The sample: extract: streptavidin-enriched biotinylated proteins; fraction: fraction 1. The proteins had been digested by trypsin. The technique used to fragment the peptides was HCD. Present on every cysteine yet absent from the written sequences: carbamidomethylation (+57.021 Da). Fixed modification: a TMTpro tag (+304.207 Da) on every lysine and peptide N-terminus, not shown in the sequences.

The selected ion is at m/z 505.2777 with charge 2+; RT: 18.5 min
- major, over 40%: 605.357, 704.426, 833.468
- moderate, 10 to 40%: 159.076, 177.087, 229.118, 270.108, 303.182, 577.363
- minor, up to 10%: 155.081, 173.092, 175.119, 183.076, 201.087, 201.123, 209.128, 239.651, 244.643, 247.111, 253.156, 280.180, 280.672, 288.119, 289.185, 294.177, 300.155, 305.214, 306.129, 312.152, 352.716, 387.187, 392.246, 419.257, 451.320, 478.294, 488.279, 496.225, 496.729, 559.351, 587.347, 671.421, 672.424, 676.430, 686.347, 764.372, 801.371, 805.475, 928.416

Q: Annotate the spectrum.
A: 159.076 [y2-H2O], 173.092 [EA-CO internal], 177.087 [y2], 183.076 [EA-H2O internal], 201.087 [EA internal], 201.123 [VE-CO internal], 229.118 [VE internal], 288.119 [y3-H2O], 300.155 [VEA internal], 305.214 [intact tag], 306.129 [y3], 387.187 [y4-H2O], 419.257 [b1], 478.294 [a2], 488.279 [b2-H2O], 577.363 [a3], 587.347 [b3-H2O], 605.357 [b3], 676.430 [a4], 704.426 [b4], 805.475 [a5], 833.468 [b5]

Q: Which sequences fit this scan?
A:
#1 NSVVEAS (prob. 95%)